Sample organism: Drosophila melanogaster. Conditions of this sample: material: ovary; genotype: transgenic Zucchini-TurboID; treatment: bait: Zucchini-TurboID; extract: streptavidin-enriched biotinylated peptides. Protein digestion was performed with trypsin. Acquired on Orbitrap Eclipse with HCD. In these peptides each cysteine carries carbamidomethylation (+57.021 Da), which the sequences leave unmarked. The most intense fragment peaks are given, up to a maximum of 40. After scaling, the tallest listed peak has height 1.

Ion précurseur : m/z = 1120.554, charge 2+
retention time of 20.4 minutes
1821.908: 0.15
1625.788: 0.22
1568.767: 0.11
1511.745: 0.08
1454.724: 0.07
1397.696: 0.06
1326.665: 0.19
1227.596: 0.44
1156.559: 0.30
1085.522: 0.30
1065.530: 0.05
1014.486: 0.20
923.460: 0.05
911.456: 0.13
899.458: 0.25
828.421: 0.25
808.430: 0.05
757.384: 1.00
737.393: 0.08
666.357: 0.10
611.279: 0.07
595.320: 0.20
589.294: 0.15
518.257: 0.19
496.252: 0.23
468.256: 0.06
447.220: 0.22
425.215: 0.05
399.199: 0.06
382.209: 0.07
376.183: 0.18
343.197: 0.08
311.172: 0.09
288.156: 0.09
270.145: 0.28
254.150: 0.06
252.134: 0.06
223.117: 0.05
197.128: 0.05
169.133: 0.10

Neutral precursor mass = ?
By the relation M = (m/z − 1.00728) × 2, M is 2239.093 Da.

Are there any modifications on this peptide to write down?
No, none.

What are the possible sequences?
LSSMPVGGGGAVAAADAAPAAAAGGDK
How sure: very high

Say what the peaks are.
169.133 = int(PV-CO), 197.128 = int(PV), 254.150 = int(PVG), 270.145 = b3-H2O, 288.156 = b3, 311.172 = int(PVGG), 376.183 = y4, 382.209 = int(PAAAA), 425.215 = int(PVGGGG), 447.220 = y5, 518.257 = y6, 589.294 = y7, 757.384 = y9, 828.421 = y10, 899.458 = y11, 911.456 = y23 2+, 1014.486 = y12, 1085.522 = y13, 1156.559 = y14, 1227.596 = y15, 1326.665 = y16, 1397.696 = y17, 1454.724 = y18, 1511.745 = y19, 1568.767 = y20, 1625.788 = y21, 1821.908 = y23

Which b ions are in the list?
b3.

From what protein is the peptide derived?
Large ribosomal subunit protein P2 (RpLP2, P05389), residues 62 to 88 (other genes whose proteins hold it: 1).

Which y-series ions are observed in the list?
y4, y5, y6, y7, y9, y10, y11, y12, y13, y14, y15, y16, y17, y18, y19, y20, y21 and y23.